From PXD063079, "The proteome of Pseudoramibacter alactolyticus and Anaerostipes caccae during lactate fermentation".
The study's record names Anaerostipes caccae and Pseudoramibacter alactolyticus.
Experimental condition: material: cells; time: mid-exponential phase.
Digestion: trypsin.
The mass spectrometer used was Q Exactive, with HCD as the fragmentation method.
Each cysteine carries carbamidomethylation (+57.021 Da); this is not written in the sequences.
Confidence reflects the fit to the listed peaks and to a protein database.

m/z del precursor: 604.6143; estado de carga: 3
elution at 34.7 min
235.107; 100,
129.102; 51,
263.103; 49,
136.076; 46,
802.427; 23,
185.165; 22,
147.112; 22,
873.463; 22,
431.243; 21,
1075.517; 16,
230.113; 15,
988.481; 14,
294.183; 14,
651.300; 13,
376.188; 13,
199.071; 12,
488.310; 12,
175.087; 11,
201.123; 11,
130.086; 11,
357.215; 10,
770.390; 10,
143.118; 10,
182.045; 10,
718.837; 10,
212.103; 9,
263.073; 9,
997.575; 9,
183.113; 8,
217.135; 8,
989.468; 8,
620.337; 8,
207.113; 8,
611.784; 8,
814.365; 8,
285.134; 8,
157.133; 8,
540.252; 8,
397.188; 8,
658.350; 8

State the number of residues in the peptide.
Length: 16 residues.

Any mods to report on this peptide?
Yes. On the peptide: oxidation on M6.

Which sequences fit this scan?
DFLVDM(ox)SDAGSQVHFK - 99%

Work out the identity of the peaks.
129.102 y1-H2O+, 130.086 y1-NH3+, 147.112 y1+, 235.107 a2+, 263.073 internal DM(ox), 263.103 b2+, 285.134 internal HF, 294.183 y2+, 376.188 b3+, 431.243 y3+, 611.784 y11++, 718.837 y13++, 802.427 y7+, 873.463 y8+, 988.481 y9+, 1075.517 y10+

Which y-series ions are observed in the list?
y1, y2, y3, y7, y8, y9, y10, y11 and y13.

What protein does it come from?
Ketol-acid reductoisomerase (NADP(+)) (ilvC, B0MCX7, Anaerostipes caccae), residues 295 to 310.